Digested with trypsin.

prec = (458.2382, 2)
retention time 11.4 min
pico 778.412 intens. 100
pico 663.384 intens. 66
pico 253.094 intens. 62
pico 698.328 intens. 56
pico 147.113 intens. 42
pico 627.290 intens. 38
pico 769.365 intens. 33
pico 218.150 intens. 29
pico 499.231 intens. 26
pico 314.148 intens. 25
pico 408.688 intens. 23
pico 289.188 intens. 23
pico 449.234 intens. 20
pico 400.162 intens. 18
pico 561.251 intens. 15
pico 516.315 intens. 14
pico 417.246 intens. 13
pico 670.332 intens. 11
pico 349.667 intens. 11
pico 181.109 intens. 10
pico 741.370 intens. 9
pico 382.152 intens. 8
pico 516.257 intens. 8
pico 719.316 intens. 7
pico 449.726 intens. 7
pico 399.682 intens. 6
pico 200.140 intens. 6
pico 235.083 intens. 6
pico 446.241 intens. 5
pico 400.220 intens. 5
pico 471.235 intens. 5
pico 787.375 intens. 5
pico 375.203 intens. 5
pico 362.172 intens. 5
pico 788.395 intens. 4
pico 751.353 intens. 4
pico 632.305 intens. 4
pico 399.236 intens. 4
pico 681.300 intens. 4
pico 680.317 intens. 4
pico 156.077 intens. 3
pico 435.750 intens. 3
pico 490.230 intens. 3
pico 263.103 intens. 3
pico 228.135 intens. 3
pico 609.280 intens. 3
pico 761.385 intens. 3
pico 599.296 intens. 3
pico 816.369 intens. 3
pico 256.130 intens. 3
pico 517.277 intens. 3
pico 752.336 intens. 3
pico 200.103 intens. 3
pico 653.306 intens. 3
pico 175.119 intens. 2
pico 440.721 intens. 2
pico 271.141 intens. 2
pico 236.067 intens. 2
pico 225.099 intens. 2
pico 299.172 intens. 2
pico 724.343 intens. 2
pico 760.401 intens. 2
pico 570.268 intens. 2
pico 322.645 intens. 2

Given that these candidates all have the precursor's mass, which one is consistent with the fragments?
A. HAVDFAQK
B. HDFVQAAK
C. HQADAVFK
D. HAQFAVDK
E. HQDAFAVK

Candidate B, HDFVQAAK. Ion types: b and y; matched: 4 for A, 15 for B, 3 for C, 3 for D and 3 for E.

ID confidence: 0.99
Fragment annotation: y1 = 147.113; int QA = 200.103; y2-H2O = 200.140; y2 = 218.150; a2 = 225.099; int VQ = 228.135; b2-H2O = 235.083; b2 = 253.094; int DF = 263.103; int QAA = 271.141; y3 = 289.188; int VQA = 299.172; b5^2 = 314.148; b6^2 = 349.667; int DFV = 362.172; int FVQ = 375.203; b3-H2O = 382.152; y4-H2O = 399.236; b3 = 400.162; y4-NH3 = 400.220; y4 = 417.246; int FVQA = 446.241; precursor-H2O^2 = 449.234; precursor-NH3^2 = 449.726; a4 = 471.235; int DFVQ = 490.230; b4 = 499.231; y5 = 516.315; a5 = 599.296; b5-H2O = 609.280; b5 = 627.290; y6 = 663.384; a6 = 670.332; b6-H2O = 680.317; b6-NH3 = 681.300; b6 = 698.328; a7 = 741.370; b7-H2O = 751.353; b7-NH3 = 752.336; y7-H2O = 760.401; y7-NH3 = 761.385; b7 = 769.365; y7 = 778.412